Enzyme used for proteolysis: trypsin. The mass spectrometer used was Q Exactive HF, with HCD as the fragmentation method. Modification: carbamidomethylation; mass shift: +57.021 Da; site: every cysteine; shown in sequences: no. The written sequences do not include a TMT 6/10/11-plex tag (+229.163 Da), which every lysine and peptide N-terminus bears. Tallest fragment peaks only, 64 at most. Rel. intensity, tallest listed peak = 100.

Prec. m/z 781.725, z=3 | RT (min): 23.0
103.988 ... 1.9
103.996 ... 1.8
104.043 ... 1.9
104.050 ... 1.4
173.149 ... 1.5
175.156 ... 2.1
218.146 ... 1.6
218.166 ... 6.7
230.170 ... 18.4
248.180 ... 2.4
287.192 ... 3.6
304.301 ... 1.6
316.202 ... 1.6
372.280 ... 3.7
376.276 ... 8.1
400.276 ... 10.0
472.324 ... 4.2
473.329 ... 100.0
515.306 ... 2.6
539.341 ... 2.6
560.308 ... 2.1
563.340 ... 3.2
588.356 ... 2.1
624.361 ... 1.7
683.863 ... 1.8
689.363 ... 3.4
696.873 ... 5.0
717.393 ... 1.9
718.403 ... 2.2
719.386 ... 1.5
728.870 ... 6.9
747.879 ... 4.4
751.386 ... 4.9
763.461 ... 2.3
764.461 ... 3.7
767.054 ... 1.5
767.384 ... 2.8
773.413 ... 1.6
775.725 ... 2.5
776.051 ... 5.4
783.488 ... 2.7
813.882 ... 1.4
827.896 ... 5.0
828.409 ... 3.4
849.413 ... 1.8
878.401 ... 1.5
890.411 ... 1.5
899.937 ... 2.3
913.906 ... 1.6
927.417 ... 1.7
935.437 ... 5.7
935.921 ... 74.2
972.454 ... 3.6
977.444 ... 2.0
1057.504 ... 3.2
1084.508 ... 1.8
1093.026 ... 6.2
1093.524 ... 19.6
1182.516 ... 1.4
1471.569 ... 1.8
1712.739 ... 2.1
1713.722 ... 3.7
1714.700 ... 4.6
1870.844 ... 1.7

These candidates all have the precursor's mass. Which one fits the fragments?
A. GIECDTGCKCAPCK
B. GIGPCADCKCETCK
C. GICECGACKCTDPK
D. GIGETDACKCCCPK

C, sequence GICECGACKCTDPK. Matched b and y ion counts: 5 for A, 4 for B, 13 for C and 7 for D.

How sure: 0.99
Ion assignments: tag ion 230.170, b1 287.192, a2 372.280, y1 376.276, b2 400.276, y2 473.329, b3 560.308, y3 588.356, y7++ 683.863, y8++ 719.386, precursor-H2O+++ 775.725, precursor-NH3+++ 776.051, b11++ 878.401, b12-NH3++ 927.417, b12++ 935.921, y12++ 972.454, b7 977.444, b12 1870.844